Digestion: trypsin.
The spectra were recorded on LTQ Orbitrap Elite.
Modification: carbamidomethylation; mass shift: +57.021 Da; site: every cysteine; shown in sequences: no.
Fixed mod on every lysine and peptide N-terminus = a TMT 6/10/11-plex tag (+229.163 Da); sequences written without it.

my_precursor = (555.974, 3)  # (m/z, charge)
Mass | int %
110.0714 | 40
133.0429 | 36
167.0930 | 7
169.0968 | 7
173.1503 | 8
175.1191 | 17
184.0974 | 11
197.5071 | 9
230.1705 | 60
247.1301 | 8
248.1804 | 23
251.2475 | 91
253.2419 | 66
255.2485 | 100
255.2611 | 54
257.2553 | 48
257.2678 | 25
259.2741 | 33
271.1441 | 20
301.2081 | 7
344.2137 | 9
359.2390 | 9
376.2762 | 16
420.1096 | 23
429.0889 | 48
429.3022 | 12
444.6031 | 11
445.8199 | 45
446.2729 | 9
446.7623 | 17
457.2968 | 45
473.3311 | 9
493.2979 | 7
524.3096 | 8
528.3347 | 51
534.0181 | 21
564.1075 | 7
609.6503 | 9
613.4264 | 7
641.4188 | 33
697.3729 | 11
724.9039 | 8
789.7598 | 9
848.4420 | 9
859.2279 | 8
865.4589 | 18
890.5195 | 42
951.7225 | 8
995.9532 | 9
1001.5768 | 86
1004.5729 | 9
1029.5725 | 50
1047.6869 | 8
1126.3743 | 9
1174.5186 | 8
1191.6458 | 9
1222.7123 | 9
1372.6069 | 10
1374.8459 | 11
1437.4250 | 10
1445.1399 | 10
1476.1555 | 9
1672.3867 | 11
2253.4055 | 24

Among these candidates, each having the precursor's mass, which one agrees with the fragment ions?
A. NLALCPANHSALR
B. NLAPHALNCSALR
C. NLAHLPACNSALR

A fits best. Match counts for b and y ions: 9 for A, 6 for B and 6 for C.

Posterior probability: 99%
Identified fragments:
H immonium 110.07
C(cam) immonium 133.04
y1 175.12
whole tag 230.17
b1 344.21
y3 359.24
a2 429.30
y4 446.27
b2 457.30
b3 528.33
a4 613.43
b4 641.42
y6 697.37
y8-NH3 848.44
y8 865.46